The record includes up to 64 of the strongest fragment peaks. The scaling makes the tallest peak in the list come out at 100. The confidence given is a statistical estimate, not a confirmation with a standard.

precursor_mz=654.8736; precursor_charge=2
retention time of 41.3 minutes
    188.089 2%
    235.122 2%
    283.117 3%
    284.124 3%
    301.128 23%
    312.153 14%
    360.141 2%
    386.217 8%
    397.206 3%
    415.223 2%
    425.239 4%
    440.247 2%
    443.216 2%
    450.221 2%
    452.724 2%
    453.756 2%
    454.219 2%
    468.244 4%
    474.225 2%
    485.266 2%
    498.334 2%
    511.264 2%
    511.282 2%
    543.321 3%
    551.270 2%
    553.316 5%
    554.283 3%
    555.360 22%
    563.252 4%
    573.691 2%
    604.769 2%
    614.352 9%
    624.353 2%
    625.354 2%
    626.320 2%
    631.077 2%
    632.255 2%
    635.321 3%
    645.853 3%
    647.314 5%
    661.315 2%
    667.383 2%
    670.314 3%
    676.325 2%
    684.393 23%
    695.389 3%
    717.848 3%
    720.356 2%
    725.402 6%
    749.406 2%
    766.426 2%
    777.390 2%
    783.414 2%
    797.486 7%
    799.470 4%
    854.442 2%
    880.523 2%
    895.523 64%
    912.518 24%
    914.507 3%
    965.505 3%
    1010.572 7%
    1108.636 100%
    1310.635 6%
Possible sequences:
- GGWLPIAAGPELK (confidence 0.80)
Peak annotations:
283.117	b3-H2O
284.124	int(GPE)
301.128	b3
397.206	int(GPEL)
511.264	b5
543.321	y5
614.352	y6
624.353	b6
645.853	parent-H2O^2+
667.383	y7-H2O
695.389	b7
766.426	b8
895.523	y9

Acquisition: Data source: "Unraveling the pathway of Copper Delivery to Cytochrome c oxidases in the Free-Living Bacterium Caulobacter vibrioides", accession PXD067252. Source organism: Caulobacter vibrioides NA1000. Recorded for this sample: strain: NA1000; material: whole cells. The digesting enzyme was trypsin. Instrument for these spectra: timsTOF Pro.